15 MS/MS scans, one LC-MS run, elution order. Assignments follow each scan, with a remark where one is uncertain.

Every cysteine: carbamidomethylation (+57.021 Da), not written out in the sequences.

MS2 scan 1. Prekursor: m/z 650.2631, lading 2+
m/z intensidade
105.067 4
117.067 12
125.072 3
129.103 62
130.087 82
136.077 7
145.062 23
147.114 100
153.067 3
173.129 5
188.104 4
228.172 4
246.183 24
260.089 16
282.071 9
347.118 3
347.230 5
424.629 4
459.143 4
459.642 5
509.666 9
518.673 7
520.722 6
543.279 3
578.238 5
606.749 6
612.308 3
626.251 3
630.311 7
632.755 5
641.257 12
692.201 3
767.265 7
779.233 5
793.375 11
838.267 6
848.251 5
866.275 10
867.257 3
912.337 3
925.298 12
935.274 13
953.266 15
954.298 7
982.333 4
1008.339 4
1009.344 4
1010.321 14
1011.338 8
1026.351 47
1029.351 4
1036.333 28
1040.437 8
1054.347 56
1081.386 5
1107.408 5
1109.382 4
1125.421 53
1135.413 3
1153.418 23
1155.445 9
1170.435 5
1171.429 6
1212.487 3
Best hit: none found

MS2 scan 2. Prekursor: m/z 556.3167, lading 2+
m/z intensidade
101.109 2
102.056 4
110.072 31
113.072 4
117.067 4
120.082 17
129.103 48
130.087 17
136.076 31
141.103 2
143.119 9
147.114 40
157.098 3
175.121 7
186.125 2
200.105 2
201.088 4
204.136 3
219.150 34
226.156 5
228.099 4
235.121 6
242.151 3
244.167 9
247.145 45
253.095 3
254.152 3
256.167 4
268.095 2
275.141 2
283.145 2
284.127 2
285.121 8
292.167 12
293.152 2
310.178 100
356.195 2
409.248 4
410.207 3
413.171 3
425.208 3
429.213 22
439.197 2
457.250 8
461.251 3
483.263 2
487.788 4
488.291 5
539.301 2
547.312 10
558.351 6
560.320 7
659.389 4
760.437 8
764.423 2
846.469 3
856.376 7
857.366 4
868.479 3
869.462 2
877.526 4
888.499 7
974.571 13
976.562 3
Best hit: HPLEALGKPK plus a sodium ion in place of a proton (+21.982 Da), site not determined
Confidence in the match: 0.90
Marked peaks: 101.109 is K immonium, 110.072 is H immonium, 129.103 is y1-H2O+, 130.087 is y1-NH3+, 147.114 is y1+, 226.156 is y2-H2O+, 235.121 is b2+, 242.151 is int(ALG), 244.167 is y2+, 483.263 is b9++, 487.788 is y9++, 488.291 is y9++ M+1, 547.312 is parent-H2O++, 764.423 is y7+, 868.479 is b8+, 877.526 is y8+, 974.571 is y9+

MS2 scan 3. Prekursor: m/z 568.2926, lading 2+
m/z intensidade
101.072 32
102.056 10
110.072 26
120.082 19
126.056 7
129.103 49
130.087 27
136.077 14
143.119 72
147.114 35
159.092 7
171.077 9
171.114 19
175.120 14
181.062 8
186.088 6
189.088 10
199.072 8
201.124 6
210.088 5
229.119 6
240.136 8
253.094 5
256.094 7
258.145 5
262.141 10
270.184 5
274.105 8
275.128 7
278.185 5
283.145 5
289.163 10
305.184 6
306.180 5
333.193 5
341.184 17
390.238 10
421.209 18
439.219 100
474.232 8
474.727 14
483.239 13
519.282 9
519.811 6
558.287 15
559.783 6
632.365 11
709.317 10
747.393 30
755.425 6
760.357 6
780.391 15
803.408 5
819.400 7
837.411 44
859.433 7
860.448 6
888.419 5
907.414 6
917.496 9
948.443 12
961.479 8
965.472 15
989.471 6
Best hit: GLQGPVQEGTK with a sodium ion in place of a proton (+21.982 Da); the site is not settled
Confidence in the match: 0.90
Marked peaks: 101.072 is Q immonium, 129.103 is y1-H2O+, 130.087 is y1-NH3+, 143.119 is a2+, 147.114 is y1+, 171.114 is b2+, 305.184 is y3+, 474.232 is y9-H2O++, 474.727 is y9-NH3++, 483.239 is y9++, 559.783 is parent-NH3++, 780.391 is y7+, 819.400 is y8-H2O+, 837.411 is y8+, 888.419 is b9+, 948.443 is y9-NH3+, 961.479 is a10+, 965.472 is y9+, 989.471 is b10+

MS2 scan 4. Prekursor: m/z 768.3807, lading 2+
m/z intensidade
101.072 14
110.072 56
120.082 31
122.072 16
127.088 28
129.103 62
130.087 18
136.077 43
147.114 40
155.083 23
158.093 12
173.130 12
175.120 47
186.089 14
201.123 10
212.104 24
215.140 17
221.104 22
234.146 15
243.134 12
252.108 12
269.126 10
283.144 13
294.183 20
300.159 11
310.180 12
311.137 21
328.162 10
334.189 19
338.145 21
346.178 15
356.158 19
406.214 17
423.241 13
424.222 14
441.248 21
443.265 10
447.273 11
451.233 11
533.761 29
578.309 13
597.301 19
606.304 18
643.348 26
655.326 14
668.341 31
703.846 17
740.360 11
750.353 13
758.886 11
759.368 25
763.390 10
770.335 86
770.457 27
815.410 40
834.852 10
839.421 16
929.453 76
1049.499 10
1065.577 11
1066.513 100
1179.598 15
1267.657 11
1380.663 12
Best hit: GPNSLHNFASSFTR at M+1
Confidence in the match: 0.99
Marked peaks: 110.072 is H immonium, 120.082 is F immonium, 127.088 is a2+, 155.083 is b2+, 158.093 is y1-NH3+, 173.130 is int(SL-CO), 175.120 is y1+, 201.123 is int(SL), 212.104 is int(PN), 269.126 is b3+, 328.162 is a4+, 338.145 is b4-H2O+, 356.158 is b4+, 406.214 is y3-NH3+, 423.241 is y3+, 451.233 is b5-H2O+, 533.761 is y9++, 578.309 is a6+, 597.301 is y5+, 606.304 is b6+, 668.341 is y6+, 759.368 is parent-NH3++, 815.410 is y7+, 929.453 is y8+, 1066.513 is y9+, 1179.598 is y10+, 1380.663 is y12+

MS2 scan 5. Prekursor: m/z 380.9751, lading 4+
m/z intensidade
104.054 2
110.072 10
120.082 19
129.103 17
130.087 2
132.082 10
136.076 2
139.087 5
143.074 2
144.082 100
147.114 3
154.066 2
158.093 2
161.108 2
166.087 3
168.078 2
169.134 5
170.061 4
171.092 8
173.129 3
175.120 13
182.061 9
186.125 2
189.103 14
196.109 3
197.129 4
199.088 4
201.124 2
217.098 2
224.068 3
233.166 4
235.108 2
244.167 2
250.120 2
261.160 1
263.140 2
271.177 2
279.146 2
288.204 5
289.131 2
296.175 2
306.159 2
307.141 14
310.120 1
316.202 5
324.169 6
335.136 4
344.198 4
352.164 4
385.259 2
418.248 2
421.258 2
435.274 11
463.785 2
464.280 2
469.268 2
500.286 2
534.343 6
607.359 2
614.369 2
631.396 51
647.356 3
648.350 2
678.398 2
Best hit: PVRPDLVHSVFVR
Confidence in the match: 0.45
Marked peaks: 110.072 is H immonium, 120.082 is F immonium, 158.093 is y1-NH3+, 169.134 is a2+, 175.120 is y1+, 197.129 is b2+, 421.258 is y3+, 607.359 is y5+, 678.398 is b6+

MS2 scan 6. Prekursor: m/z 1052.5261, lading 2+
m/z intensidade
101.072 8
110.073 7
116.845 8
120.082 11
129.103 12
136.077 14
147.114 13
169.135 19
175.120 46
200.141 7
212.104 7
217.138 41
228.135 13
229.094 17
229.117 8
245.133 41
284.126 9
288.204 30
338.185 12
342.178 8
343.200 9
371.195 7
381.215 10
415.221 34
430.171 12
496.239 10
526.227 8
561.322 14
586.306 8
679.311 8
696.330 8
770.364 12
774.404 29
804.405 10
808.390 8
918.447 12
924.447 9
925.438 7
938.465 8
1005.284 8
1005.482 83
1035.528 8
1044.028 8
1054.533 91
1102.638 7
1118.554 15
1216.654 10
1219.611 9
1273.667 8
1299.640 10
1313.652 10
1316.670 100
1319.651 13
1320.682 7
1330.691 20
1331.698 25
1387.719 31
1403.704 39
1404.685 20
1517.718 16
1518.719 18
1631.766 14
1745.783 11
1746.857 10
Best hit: IMINNNSPTISNNECIIR at M+1
Confidence in the match: 0.80
Alternative assignments: IMINNN(+0.98)SPTISNNECIIR [0.20]
Marked peaks for the first candidate: 175.120 is y1+, 200.141 is int(IN-CO), 217.138 is a2+, 228.135 is int(IN), 229.094 is int(NN), 245.133 is b2+, 288.204 is y2+, 342.178 is int(INN), 430.171 is int(NNNS), 561.322 is y4+, 586.306 is b5+, 770.364 is b7-NH3+, 804.405 is y6+, 918.447 is y7+, 1005.482 is y8+, 1118.554 is y9+, 1219.611 is y10+, 1299.640 is b12+, 1316.670 is y11+, 1403.704 is y12+, 1517.718 is y13+, 1518.719 is y13+ M+1, 1631.766 is y14+

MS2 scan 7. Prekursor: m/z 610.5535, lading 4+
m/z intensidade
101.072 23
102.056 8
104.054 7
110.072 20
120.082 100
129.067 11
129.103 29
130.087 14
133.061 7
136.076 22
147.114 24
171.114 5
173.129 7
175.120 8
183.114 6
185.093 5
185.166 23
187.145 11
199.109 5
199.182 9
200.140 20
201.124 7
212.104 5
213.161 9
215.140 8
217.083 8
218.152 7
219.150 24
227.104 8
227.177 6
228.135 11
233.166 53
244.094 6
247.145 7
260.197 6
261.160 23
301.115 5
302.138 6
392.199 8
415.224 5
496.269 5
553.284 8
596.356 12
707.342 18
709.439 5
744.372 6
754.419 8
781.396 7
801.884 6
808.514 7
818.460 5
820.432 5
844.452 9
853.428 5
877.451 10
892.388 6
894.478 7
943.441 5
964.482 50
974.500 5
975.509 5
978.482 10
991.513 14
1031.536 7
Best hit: VINPEIDEYDKHGTMCLYIK at M+1
Confidence in the match: 0.75
Marked peaks: 102.056 is E immonium, 104.054 is M immonium, 110.072 is H immonium, 129.103 is y1-H2O+, 130.087 is y1-NH3+, 136.076 is Y immonium, 147.114 is y1+, 185.166 is a2+, 213.161 is b2+, 260.197 is y2+, 781.396 is b7+, 943.441 is y15++

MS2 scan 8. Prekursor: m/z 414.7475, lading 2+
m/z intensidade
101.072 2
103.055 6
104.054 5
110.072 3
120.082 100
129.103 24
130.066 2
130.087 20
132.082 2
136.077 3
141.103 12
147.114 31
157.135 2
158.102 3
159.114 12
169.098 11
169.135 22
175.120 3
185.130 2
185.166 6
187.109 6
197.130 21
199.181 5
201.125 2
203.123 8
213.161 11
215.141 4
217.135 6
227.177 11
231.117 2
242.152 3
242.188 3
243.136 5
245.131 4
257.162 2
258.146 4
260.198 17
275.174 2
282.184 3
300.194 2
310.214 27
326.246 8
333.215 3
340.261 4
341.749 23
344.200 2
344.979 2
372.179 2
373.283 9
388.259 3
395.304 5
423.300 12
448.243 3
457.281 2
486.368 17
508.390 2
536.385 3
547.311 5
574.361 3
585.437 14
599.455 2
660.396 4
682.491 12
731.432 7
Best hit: PAIVDSVK
Confidence in the match: 0.99
Marked peaks: 129.103 is y1-H2O+, 130.087 is y1-NH3+, 141.103 is a2+, 147.114 is y1+, 169.098 is b2+, 282.184 is b3+, 333.215 is y3+, 448.243 is y4+, 547.311 is y5+, 660.396 is y6+, 731.432 is y7+

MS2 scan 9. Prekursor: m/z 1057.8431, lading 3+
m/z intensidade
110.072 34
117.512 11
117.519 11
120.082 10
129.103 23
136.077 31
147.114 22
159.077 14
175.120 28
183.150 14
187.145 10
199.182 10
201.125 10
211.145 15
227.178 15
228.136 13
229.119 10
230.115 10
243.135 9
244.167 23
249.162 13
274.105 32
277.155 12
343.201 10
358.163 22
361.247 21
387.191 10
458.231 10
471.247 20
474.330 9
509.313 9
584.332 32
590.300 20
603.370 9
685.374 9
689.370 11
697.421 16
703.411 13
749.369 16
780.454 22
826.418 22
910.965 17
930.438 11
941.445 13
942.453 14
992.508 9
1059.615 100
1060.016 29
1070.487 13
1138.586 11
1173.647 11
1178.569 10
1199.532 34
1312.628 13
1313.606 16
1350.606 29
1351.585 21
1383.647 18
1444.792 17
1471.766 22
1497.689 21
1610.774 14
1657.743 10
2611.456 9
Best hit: SADLAENDKDYQPLLNAIEEDHVTNAER at M+1
Confidence in the match: 0.45
Alternative assignments: SADLAENDKDYQ(+0.98)PLLNAIEEDHVTNAER [0.40]; SADLAEN(+0.98)DKDYQPLLNAIEEDHVTNAER [0.10]
Marked peaks for the first candidate: 110.072 is H immonium, 136.077 is Y immonium, 159.077 is b2+, 175.120 is y1+, 274.105 is b3+, 387.191 is b4+, 458.231 is b5+, 509.313 is int(PLLNA), 590.300 is y5+, 689.370 is y6+, 749.369 is y13++, 826.418 is y7+, 910.965 is y16++, 941.445 is y8+, 942.453 is y8+ M+1, 1070.487 is y9+, 1199.532 is y10+, 1312.628 is y11+, 1350.606 is b12+, 1383.647 is y12+, 1497.689 is y13+, 1610.774 is y14+

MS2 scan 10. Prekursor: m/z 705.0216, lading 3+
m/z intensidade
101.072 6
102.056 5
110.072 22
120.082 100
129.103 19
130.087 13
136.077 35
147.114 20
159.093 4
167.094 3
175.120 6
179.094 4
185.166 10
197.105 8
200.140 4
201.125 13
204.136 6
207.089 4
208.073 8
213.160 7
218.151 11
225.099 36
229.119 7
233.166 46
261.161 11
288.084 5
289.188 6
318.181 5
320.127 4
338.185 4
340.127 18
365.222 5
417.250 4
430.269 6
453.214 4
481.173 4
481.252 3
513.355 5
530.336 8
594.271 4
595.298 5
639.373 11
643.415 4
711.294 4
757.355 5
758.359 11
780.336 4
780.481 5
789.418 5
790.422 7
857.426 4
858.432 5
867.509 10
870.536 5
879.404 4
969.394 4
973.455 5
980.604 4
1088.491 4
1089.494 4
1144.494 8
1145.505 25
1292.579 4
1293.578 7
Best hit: SHDIEEGSNYLSHLLQAAK at M+1
Confidence in the match: 0.99
Marked peaks: 101.072 is Q immonium, 102.056 is E immonium, 110.072 is H immonium, 129.103 is y1-H2O+, 130.087 is y1-NH3+, 136.077 is Y immonium, 147.114 is y1+, 197.105 is a2+, 200.140 is y2-H2O+, 201.125 is y2-NH3+, 207.089 is b2-H2O+, 218.151 is y2+, 225.099 is b2+, 289.188 is y3+, 338.185 is int(LSH), 340.127 is b3+, 417.250 is y4+, 453.214 is b4+, 530.336 is y5+, 643.415 is y6+, 711.294 is b6+, 780.481 is y7+, 867.509 is y8+, 969.394 is b9+, 980.604 is y9+

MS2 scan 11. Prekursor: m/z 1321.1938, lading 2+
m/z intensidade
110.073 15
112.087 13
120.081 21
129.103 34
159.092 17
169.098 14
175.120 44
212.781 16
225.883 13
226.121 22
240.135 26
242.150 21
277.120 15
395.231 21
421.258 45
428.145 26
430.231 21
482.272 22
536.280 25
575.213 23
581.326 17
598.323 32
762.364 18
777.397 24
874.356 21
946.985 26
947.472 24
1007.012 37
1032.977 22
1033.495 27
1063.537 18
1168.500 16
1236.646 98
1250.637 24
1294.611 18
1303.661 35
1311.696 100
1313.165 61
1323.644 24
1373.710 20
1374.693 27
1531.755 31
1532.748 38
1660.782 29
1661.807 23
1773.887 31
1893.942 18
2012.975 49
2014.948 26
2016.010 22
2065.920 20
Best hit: QLGLSQPAAIEGTHPQYNVVDVFR at M+2
Confidence in the match: 0.90
Marked peaks: 110.073 is H immonium, 112.087 is R-NH3 immonium, 120.081 is F immonium, 175.120 is y1+, 240.135 is int(PAA), 242.150 is b2+, 395.231 is b4-NH3+, 421.258 is y3+, 536.280 is y4+, 1007.012 is y18++, 1236.646 is y10+, 1373.710 is y11+, 1531.755 is y13+, 1532.748 is y13+ M+1, 1660.782 is y14+, 1773.887 is y15+

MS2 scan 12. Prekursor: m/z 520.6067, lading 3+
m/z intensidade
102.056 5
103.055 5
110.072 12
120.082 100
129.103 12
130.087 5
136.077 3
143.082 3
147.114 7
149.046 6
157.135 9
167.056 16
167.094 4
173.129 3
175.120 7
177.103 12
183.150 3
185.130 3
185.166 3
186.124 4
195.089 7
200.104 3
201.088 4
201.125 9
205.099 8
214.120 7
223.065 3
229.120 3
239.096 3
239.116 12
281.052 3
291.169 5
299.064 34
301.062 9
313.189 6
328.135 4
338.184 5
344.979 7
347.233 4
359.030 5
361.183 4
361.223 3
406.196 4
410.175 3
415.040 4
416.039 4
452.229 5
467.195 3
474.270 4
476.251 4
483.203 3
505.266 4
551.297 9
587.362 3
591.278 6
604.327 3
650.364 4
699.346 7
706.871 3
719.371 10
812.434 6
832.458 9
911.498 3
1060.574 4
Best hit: FGFFDILKDDSVR at M+1
Confidence in the match: 0.98
Marked peaks: 120.082 is F immonium, 175.120 is y1+, 177.103 is a2+, 205.099 is b2+, 361.223 is y3+, 410.175 is int(FFD), 467.195 is int(GFFD), 476.251 is y4+, 591.278 is y5+, 604.327 is y10++, 719.371 is y6+, 832.458 is y7+, 1060.574 is y9+

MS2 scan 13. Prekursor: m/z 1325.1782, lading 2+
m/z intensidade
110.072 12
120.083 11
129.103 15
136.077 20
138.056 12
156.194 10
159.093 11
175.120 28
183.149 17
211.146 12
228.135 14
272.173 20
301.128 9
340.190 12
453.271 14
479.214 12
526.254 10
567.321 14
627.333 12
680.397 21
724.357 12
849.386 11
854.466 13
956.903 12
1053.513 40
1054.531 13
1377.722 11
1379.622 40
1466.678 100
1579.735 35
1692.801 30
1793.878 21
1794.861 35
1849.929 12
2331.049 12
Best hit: SSPIELNITLISPNDSGYFNAAAPR at M+2
Confidence in the match: 0.90
Marked peaks: 120.083 is F immonium, 136.077 is Y immonium, 175.120 is y1+, 183.149 is int(PI-CO), 211.146 is int(PI), 228.135 is int(LN), 272.173 is y2+, 453.271 is int(PIEL), 627.333 is b6+, 680.397 is int(PIELNI), 724.357 is b7-NH3+, 854.466 is b8+, 1053.513 is y10+, 1379.622 is y13+, 1466.678 is y14+, 1579.735 is y15+, 1692.801 is y16+, 1793.878 is y17+

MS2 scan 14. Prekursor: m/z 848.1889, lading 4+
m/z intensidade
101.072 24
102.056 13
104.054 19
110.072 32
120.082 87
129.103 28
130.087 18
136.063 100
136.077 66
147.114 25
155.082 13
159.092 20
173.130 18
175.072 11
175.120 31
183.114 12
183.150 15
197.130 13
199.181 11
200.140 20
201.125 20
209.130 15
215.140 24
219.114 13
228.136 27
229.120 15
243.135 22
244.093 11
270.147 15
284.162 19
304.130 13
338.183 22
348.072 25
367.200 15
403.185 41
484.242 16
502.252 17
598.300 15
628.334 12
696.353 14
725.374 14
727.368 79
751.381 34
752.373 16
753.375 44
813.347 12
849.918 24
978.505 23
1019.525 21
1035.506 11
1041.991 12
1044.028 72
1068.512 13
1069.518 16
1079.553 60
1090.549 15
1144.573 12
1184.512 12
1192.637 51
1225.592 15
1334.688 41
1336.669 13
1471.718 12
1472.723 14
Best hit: LNATVEMQTLSIPGFNSIHPFAPIDQAQGYK at M+2
Confidence in the match: 0.90
Marked peaks: 101.072 is Q immonium, 102.056 is E immonium, 104.054 is M immonium, 110.072 is H immonium, 120.082 is F immonium, 129.103 is y1-H2O+, 130.087 is y1-NH3+, 136.077 is Y immonium, 147.114 is y1+, 200.140 is a2+, 228.136 is b2+, 338.183 is int(SIH), 367.200 is y3+, 628.334 is b6+, 696.353 is y19+++, 727.368 is y13-H2O++, 1019.525 is y9+, 1035.506 is y19-NH3++, 1044.028 is y19++, 1334.688 is y12+

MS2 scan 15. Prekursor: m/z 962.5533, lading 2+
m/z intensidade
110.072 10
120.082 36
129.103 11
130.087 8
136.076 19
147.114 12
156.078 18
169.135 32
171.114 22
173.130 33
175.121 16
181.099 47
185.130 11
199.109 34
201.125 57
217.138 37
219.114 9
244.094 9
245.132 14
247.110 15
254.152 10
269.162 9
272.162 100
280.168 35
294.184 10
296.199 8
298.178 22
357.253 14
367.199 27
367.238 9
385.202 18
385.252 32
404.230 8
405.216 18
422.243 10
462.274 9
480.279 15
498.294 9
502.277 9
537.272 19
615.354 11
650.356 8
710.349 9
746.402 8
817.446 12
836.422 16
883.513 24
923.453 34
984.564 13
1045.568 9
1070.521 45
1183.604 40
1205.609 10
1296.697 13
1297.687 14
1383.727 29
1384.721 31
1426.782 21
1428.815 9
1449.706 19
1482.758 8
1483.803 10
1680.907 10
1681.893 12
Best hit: SIALIGGGTGITPLYQLLH
Confidence in the match: 0.90
Marked peaks: 110.072 is H immonium, 136.076 is Y immonium, 156.078 is y1+, 173.130 is a2+, 201.125 is b2+, 254.152 is b3-H2O+, 269.162 is y2+, 272.162 is b3+, 357.253 is a4+, 367.238 is b4-H2O+, 385.252 is b4+, 405.216 is int(LYQ), 615.354 is int(PLYQL), 883.513 is y7+, 984.564 is y8+, 1426.782 is y14+

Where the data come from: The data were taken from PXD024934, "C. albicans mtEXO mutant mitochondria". organism=Candida albicans. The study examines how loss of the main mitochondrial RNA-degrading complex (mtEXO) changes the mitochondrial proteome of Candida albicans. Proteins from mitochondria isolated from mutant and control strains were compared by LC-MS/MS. The sample: material: isolated mitochondria; extract: FASP trypsin digest. Proteins were subjected to digestion with trypsin. The spectra come from LTQ Orbitrap Elite, and fragmentation was by HCD.